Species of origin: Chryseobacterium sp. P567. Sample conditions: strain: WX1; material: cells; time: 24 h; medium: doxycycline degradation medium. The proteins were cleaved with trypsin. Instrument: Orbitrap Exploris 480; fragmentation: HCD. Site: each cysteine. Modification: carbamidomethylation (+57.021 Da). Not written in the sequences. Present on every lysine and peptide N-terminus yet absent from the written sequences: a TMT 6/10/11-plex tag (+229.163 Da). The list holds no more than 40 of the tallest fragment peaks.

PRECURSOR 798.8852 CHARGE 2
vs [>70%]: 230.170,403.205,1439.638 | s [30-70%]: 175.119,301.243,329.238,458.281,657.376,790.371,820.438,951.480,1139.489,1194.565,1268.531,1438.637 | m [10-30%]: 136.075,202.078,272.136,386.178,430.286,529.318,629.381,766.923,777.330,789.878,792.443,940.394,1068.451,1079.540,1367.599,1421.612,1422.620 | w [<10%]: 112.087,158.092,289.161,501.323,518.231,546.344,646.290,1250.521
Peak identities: y1 +R at 175.119, y2 +N at 289.161, y3 +N at 403.205, y4 +D at 518.231, y5 +Q at 646.290, y6 +M at 777.330, y7 +Y at 940.394, y8 +Q at 1068.451, y9 +A at 1139.489, y10 +E at 1268.531, b1 +V at 329.238, b2 +E at 458.281, b3 +A at 529.318, b4 +Q at 657.376, b5 +Y at 820.438, b6 +M at 951.480, b7 +Q at 1079.540, b8 +D at 1194.565, y1-NH3 at 158.092, y2-NH3 at 272.136, y3-NH3 at 386.178, y10-H2O at 1250.521, a1 at 301.243, a2 at 430.286, a3 at 501.323, a4 at 629.381, a5 at 792.443, p-H2O^2 at 789.878, p-NH3^2 at 790.371, imm R-NH3 at 112.087, imm Y at 136.075, tag ion at 230.170
Match: VEAQYMQDNNR
Probability: 99%
Precursor mass error: -0.4 ppm; Order not fixed by the main ion series: none